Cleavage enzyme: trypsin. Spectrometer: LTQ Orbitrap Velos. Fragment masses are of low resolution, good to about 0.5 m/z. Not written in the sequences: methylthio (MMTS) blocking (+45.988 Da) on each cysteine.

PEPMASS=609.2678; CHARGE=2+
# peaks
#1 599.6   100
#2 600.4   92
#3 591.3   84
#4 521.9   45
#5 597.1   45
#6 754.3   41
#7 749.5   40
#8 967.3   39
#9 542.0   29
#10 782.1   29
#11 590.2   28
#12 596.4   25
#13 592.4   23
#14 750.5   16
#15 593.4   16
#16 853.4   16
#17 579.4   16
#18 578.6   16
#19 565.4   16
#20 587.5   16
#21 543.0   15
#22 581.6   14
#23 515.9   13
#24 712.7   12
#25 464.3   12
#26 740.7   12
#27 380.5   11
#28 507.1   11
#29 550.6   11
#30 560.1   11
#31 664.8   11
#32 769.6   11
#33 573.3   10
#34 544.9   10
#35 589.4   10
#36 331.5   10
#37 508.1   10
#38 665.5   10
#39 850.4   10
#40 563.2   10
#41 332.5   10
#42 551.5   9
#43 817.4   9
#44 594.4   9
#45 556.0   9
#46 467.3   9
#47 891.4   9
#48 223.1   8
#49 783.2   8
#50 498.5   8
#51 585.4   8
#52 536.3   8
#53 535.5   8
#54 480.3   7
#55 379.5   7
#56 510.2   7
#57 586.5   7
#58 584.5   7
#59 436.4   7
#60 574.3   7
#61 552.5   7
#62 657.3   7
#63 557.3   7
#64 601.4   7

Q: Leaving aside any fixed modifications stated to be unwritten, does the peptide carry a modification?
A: Negative.

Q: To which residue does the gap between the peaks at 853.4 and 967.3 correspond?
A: gap=113.9; residue=asparagine (N); residue mass=114.0

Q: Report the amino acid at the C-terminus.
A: K (lysine).

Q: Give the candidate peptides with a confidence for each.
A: SYNVDETDFK
Confidence: 99%

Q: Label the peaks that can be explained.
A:
a2	223.1
b4	464.3
y4	510.2
b5	579.4
y6	754.3
y7	853.4
y8	967.3

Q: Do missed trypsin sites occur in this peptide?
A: It has none.